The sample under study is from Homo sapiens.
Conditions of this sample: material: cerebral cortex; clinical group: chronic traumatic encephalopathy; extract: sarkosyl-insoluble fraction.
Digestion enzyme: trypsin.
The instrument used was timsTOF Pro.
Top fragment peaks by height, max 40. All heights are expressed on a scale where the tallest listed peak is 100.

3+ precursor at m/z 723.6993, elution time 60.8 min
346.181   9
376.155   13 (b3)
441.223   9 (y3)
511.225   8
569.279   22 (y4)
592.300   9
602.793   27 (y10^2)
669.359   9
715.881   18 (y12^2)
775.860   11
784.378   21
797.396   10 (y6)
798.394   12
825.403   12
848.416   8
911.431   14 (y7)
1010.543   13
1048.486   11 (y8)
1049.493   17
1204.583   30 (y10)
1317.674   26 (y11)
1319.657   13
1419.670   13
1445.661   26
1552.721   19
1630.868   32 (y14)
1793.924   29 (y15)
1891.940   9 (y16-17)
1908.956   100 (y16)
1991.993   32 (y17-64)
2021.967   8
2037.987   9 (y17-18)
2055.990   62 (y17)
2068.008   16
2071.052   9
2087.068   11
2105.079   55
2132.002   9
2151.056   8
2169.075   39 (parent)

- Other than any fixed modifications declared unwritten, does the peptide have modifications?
  Yes, this peptide has oxidation on M2.

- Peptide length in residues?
  Residue count: 18.

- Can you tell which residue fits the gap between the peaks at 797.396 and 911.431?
  The residue matching the gap of 114.035 is asparagine (N), residue mass 114.043.

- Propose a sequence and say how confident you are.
  IM[Oxidation]DYSLLLGVHNIDQHER
Match confidence: very high

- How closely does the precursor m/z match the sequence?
  From the calculated m/z, 723.6968, an error of +3.5 ppm follows.

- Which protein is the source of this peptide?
  Phosphatidylinositol 4-phosphate 5-kinase type-1 gamma (PIP5K1C, O60331), residues 314 to 331.

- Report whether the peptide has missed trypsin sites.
  None were missed.

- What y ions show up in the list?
  y3, y4, y6, y7, y8, y10, y11, y12, y14, y15, y16 and y17.